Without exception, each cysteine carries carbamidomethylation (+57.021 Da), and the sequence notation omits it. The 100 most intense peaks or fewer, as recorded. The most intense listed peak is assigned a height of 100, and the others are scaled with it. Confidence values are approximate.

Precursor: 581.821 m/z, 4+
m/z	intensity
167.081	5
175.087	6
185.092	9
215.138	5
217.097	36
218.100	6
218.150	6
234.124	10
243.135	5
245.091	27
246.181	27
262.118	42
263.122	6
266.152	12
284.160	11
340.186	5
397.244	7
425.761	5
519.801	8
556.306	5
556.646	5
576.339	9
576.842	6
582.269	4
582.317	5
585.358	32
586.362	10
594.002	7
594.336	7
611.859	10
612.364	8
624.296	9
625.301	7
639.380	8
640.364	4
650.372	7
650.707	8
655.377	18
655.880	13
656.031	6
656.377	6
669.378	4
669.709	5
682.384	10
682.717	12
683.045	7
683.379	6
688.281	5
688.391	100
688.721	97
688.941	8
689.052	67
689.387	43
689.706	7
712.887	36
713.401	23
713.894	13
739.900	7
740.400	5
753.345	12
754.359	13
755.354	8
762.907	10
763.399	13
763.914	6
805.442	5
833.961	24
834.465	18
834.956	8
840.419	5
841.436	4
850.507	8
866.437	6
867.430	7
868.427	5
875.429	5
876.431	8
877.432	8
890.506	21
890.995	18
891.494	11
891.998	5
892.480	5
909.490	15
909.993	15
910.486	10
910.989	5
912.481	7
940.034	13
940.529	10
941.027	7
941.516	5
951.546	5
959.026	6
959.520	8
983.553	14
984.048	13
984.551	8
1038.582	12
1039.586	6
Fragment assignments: y2 +VK = 246.18 | y5 +PIE = 585.36 | y7 +HK = 850.51 | y7 2+ = 425.76 | y8 +T = 951.55 | y9 +S = 1038.58 | y9 2+ = 519.80 | y10 2+ +L = 576.34 | y11 2+ +A = 611.86 | y12 2+ +S = 655.38 | y13 2+ +D = 712.89 | y14 2+ +K(+114.04) = 833.96 | y14 3+ = 556.31 | y15 2+ +L = 890.51 | y15 3+ = 594.00 | y16 2+ +V = 940.03 | y17 2+ +S = 983.55 | y17 3+ = 656.03 | y18 3+ +P = 688.39 | b2 +FN = 262.12 | b2-NH3 = 245.09 | a2 = 234.12 | int(PS-H2O) = 167.08 | int(PS) = 185.09 | int(IE-CO) = 215.14 | int(IE) = 243.14 | int(PSV) = 284.16 | int(PIE) = 340.19 | int(PSVL) = 397.24 | int(PSVLK(+114.04)) = 639.38 | b2 M+1 = 263.12 | y14 3+ M+1 = 556.65 | y10 2+ M+1 = 576.84 | y5 M+1 = 586.36 | y15 3+ M+1 = 594.34 | y11 2+ M+1 = 612.36 | y12 2+ M+1 = 655.88 | y12 2+ M+2 = 656.38 | y18 3+ M+1 = 688.72 | y18 3+ M+2 = 689.05 | y18 3+ M+3 = 689.39 | y14 2+ M+1 = 834.47 | y16 2+ M+1 = 940.53 | y16 2+ M+2 = 941.03 | y17 2+ M+1 = 984.05 | y17 2+ M+2 = 984.55 | y9 M+1 = 1039.59
Possible peptides:
#1 FNPSVLK(+114.04)DSALSTHKPIEVK [99%]
Modifications: a diglycine remnant of ubiquitin on K7 | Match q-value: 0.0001

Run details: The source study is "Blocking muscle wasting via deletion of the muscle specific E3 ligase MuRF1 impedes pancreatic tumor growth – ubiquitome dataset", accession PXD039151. This sample is of Mus musculus origin. Sample details: material: tibialis anterior muscle (pooled); extract: diGly (K-ε-GG) ubiquitin remnant peptide enrichment. Proteins were proteolysed with trypsin. Data were collected with HCD fragmentation on Orbitrap Fusion Lumos.